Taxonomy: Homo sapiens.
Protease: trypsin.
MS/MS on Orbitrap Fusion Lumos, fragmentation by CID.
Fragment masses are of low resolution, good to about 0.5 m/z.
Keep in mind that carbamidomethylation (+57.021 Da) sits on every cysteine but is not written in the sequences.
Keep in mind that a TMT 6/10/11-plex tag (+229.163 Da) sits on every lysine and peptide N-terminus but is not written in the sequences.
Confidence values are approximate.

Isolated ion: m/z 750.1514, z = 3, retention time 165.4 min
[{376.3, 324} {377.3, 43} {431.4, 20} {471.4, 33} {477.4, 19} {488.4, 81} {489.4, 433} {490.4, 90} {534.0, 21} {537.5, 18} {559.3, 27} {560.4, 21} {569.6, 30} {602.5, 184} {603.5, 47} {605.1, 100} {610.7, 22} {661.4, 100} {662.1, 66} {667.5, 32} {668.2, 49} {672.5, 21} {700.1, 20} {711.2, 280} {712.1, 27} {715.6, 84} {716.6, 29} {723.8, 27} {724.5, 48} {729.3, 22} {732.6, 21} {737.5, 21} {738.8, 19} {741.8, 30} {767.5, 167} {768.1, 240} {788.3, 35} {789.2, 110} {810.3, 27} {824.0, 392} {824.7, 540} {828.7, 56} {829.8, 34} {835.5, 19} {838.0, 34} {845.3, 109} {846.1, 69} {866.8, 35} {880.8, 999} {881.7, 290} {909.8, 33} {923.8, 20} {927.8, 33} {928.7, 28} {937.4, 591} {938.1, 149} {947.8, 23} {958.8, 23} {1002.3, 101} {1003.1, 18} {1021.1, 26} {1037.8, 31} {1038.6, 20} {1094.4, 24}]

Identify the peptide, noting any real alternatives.
1) LTGDLSHLAAIVILLLK | 0.98

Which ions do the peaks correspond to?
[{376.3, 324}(y1) {377.3, 43}(y1+i) {431.4, 20}(?) {471.4, 33}(y2-H2O) {477.4, 19}(?) {488.4, 81}(?) {489.4, 433}(y2) {490.4, 90}(y2+i) {534.0, 21}(b8²⁺) {537.5, 18}(?) {559.3, 27}(?) {560.4, 21}(?) {569.6, 30}(b9²⁺) {602.5, 184}(y3) {603.5, 47}(y3+i) {605.1, 100}(b10²⁺) {610.7, 22}(?) {661.4, 100}(b11²⁺) {662.1, 66}(?) {667.5, 32}(?) {668.2, 49}(?) {672.5, 21}(?) {700.1, 20}(?) {711.2, 280}(b12²⁺) {712.1, 27}(?) {715.6, 84}(y4) {716.6, 29}(y4+i) {723.8, 27}(?) {724.5, 48}(?) {729.3, 22}(?) {732.6, 21}(?) {737.5, 21}(?) {738.8, 19}(?) {741.8, 30}(?) {767.5, 167}(b13²⁺) {768.1, 240}(?) {788.3, 35}(?) {789.2, 110}(?) {810.3, 27}(?) {824.0, 392}(b14²⁺) {824.7, 540}(?) {828.7, 56}(y5) {829.8, 34}(y5+i) {835.5, 19}(?) {838.0, 34}(?) {845.3, 109}(?) {846.1, 69}(?) {866.8, 35}(?) {880.8, 999}(b15²⁺) {881.7, 290}(?) {909.8, 33}(?) {923.8, 20}(?) {927.8, 33}(y6) {928.7, 28}(?) {937.4, 591}(b16²⁺) {938.1, 149}(?) {947.8, 23}(?) {958.8, 23}(?) {1002.3, 101}(?) {1003.1, 18}(?) {1021.1, 26}(?) {1037.8, 31}(?) {1038.6, 20}(?) {1094.4, 24}(?)]

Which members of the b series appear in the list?
b8, b9, b10, b11, b12, b13, b14, b15 and b16.

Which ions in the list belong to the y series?
y1, y2, y3, y4, y5 and y6.

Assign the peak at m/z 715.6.
What appears at m/z 715.6 is y4, namely the last 4 residues (LLLK), charge 1+.